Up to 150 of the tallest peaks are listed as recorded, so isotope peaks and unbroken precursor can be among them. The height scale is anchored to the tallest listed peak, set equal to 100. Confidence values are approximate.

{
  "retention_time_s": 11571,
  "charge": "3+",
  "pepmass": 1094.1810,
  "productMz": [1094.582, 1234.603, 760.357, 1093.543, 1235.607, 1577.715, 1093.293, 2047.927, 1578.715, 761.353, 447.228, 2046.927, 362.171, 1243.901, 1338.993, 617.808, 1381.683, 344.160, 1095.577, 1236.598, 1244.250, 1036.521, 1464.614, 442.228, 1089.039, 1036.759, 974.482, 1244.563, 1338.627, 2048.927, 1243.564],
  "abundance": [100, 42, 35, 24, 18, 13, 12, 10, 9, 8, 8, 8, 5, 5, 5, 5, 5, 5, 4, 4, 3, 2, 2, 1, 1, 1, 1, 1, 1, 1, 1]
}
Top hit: VNLDYYHLESDDLPDSGIPYTIPTN[Deamidated]GSAGR - 85%
Modified residues: deamidation on N25 | Elemental formula: C144H214N36O52 | Calculated mass: 3279.5208 Da | Explained intensity: 51% | Organism: Pseudomonas putida | Neutral mass: 3279.521 Da | Order taken from the database: V1-D4, Y6-D12, P14-I18, P19-Y20, T21-I22, P23-N25, G26-R30
Explained peaks: 447.23 -> y5 | 760.36 -> y8 | 974.48 -> y10 | 1234.60 -> y12 | 617.81 -> y12 2+ | 1338.63 -> y25 2+ | 442.23 -> b4 | 1464.61 -> b12 | 1577.72 -> b13 | 2046.93 -> b18 | 344.16 -> int. PYT-H2O | 362.17 -> int. PYT | 761.35 -> y8 iso1 | 1235.61 -> y12 iso1 | 1578.72 -> b13 iso1 | 2047.93 -> b18 iso1 | 2048.93 -> b18 iso2

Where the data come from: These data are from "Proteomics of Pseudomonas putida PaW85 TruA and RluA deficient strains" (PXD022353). The sample was obtained from Pseudomonas putida KT2440. Experimental condition: strain: PaW85 (KT2440 isogenic); material: whole cells; genotype: wild type; medium: M9 glucose + casamino acids; time: mid-log phase. Protease: trypsin. Mass spectrometer: LTQ Orbitrap XL.